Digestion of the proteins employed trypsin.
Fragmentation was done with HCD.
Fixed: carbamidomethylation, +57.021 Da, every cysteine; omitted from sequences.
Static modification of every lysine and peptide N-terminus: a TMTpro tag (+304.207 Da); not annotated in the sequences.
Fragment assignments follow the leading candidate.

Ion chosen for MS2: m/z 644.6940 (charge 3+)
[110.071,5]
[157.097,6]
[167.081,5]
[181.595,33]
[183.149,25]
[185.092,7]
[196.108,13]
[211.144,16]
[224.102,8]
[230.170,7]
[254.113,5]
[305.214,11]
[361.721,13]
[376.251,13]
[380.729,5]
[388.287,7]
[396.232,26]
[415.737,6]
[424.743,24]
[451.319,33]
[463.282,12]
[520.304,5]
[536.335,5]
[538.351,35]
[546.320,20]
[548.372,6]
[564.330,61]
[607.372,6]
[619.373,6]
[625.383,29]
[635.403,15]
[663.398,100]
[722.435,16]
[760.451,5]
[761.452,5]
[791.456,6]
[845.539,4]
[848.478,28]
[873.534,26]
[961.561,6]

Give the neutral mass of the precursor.
1931.060 Da; that is (m/z − 1.00728) times 3.

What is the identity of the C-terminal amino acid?
K (lysine).

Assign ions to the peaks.
451.32 y1 +K | 538.35 y2 +S | 625.38 y3 +S | 722.44 y4 +P | 361.72 y4^2+ | 376.25 b1 +A | 463.28 b2 +S | 564.33 b3 +T | 663.40 b4 +V | 760.45 b5 +P | 873.53 b6 +I | 607.37 y3-H2O | 791.46 y5-H3PO4 | 396.23 y5-H3PO4^2+ | 848.48 y6-H3PO4 | 424.74 y6-H3PO4^2+ | 961.56 y7-H3PO4 | 546.32 b3-H2O | 536.34 a3 | 635.40 a4 | 845.54 a6 | 157.10 int PS-CO | 167.08 int PS-H2O | 183.15 int PI-CO | 185.09 int PS | 211.14 int PI | 305.21 whole tag

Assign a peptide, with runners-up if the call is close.
ASTVPIIGS[Phospho]PSSK
Probability: 99%

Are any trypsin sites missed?
None present.

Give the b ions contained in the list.
b1, b2, b3, b4, b5 and b6.

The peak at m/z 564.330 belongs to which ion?
m/z 564.330 is labelled b3, which refers to the first 3 residues (AST), charge 1+.